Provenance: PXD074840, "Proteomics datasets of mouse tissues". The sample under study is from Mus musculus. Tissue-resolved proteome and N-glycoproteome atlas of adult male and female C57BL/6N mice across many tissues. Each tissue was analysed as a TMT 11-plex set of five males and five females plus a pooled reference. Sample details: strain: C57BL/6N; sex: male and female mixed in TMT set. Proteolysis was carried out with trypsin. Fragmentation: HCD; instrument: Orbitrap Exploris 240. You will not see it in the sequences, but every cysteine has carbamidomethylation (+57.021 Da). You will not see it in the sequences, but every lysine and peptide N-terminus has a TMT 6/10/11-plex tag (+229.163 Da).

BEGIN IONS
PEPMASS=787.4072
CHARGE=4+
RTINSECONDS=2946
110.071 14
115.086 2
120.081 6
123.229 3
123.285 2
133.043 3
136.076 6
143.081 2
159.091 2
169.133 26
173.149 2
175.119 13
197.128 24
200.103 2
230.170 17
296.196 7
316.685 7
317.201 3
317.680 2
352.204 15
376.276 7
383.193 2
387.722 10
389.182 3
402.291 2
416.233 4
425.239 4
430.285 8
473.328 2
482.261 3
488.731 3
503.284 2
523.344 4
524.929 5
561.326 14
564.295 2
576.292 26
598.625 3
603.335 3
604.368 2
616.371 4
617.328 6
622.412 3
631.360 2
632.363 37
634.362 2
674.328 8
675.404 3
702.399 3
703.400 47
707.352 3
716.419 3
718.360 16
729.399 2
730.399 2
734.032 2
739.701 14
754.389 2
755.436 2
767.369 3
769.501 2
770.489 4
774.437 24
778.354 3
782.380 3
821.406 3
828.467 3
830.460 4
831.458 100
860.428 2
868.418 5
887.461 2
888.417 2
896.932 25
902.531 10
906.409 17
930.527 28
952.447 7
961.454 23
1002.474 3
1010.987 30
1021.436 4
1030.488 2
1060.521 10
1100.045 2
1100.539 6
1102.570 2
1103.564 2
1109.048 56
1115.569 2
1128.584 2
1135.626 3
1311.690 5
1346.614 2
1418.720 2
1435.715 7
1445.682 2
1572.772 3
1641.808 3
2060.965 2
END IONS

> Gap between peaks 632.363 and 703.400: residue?
Gap 71.037: alanine (A), residue mass 71.037.

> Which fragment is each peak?
y1 175.119
y4 576.292
y6 778.354
y7 906.409
y8 1021.436
y10 1435.715
y10^2 718.360
y11 1572.772
y11^3 524.929
y12^2 868.418
y13^2 896.932
y14^2 961.454
y15^2 1010.987
y15^3 674.328
y16^2 1060.521
y16^3 707.352
y17^2 1109.048
y17^3 739.701
b1 317.201
b2 430.285
b3 561.326
b4 632.363
b5 703.400
b6 774.437
b7 831.458
b8 930.527
y14-H2O^2 952.447
y15-NH3^2 1002.474
y17-H2O^2 1100.045
y17-NH3^2 1100.539
a2 402.291
a4 604.368
a5 675.404
a8 902.531
int AA-CO 115.086
int AA 143.081
int VP-CO 169.133
int VP 197.128
int AAG 200.103
int VPV 296.196
int PVVE 425.239
int PVVEG 482.261
Imm-H 110.071
Imm-C(cam) 133.043
Imm-Y 136.076
cleaved tag 230.170

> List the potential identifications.
SIMAAAGVPVVEGYHGKDQSDQCLR
Assignment confidence: firm, 99%

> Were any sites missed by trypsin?
Yes, 1: after K17.

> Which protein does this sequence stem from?
Methylcrotonoyl-CoA carboxylase subunit alpha, mitochondrial (Mccc1, Q99MR8), residues 164 to 188.

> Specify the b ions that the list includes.
b1, b2, b3, b4, b5, b6, b7 and b8.